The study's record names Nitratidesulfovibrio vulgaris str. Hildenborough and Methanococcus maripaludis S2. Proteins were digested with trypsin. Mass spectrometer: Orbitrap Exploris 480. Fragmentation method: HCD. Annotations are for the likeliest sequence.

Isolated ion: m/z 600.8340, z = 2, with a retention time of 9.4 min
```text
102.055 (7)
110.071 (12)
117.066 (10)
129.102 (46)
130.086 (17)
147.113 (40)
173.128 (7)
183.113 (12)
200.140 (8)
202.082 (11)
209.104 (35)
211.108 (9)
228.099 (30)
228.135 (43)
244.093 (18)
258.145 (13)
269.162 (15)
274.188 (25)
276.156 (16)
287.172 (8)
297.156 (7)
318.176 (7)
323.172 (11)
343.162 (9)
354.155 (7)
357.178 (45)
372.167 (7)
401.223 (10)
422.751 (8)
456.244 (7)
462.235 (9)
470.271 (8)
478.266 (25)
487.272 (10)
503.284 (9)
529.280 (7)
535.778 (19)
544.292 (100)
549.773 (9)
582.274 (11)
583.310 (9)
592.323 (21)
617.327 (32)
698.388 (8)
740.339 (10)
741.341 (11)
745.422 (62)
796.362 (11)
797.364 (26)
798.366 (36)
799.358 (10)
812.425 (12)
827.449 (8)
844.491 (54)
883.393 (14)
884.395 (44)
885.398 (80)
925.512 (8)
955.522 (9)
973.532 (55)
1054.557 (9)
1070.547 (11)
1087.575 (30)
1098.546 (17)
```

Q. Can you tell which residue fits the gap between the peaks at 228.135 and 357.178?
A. Gap 129.043: glutamate (E), residue mass 129.043.

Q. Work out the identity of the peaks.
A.
immonium E	102.055
y1-18	129.102
y1-17	130.086
y1	147.113
a2	200.140
b2-17	211.108
b2	228.135
internal NE	244.093
y2-18	258.145
y2	276.156
internal NEV	343.162
b3	357.178
y7^2+	422.751
b4	456.244
internal KNNL	470.271
y8-18^2+	478.266
y8^2+	487.272
y4	503.284
y9-17^2+	535.778
y9^2+	544.292
p-17^2+	592.323
y5	617.327
b6	698.388
y6	745.422
b7	812.425
y7	844.491
b8	925.512
y8-18	955.522
y8	973.532
b9	1054.557
y9-17	1070.547
y9	1087.575

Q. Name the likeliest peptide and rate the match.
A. INEVKNNLEK
Reliability: 99%
Another precursor seems to contribute: GGSISGGGYGSGGGK [z=2] - b3 202.082, y4 318.176, y6 462.235, y10 796.362, y11 883.393